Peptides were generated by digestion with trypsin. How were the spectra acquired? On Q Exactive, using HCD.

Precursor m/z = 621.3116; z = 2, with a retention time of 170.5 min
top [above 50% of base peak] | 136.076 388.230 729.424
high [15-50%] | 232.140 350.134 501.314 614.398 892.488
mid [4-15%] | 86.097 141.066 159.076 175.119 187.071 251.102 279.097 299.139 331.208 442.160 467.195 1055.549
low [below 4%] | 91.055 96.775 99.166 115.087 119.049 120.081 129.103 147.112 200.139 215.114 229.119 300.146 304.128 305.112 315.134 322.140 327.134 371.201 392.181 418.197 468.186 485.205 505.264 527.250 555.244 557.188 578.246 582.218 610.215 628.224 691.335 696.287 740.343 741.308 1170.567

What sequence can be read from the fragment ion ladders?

The precursor ion (m/z 621.3116, charge 2+) has a neutral mass of 1240.609 Da.

Starting from water plus a proton (19.018), the y series reads from the C-terminus:
y1 175.119: +156.101 = R
y2 232.140: +57.021 = G
y3 331.208: +99.068 = V
y4 388.230: +57.022 = G
y5 501.314: +113.084 = L/I
y6 614.398: +113.084 = L/I
y7 729.424: +115.026 = D
y8 892.488: +163.064 = Y
y9 1055.549: +163.061 = Y
y10 1170.567: +115.018 = D
MH+ exceeds the last y ion by 71.05, corresponding to A

b series, N-terminal residue first, counted from a proton (1.007):
b 187.071: +186.064 = a gap that may be W, or A + D, or E + G (this step gives no order)
b 350.134: +163.063 = Y
b 628.224: +278.090 = a gap that may be D + Y, or F + M, or M + M(+15.99) (this step gives no order)
b 741.308: +113.084 = L/I

The spectrum matches ADYYDLLGVGR, whose calculated mass is 1240.609 Da. The mass differences alone cannot distinguish L from I.

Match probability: 99%
Peak assignments: y1 (175.119), y2 (232.140), y3 (331.208), y4 (388.230), y5 (501.314), y6 (614.398), y7 (729.424), y8 (892.488), y9 (1055.549), y10 (1170.567), b2 (187.071), b3 (350.134), b5 (628.224), b6 (741.308), y2-17 (215.114), y4-17 (371.201), b5-18 (610.215), a2 (159.076), a3 (322.140), DL internal (229.119), DY-28 internal (251.102), DY internal (279.097), YY-28 internal (299.139), YY internal (327.134), YDL internal (392.181), DYY internal (442.160), YDLL internal (505.264), YYDL internal (555.244), DYYD internal (557.188), L/I immonium (86.097), Y immonium (136.076)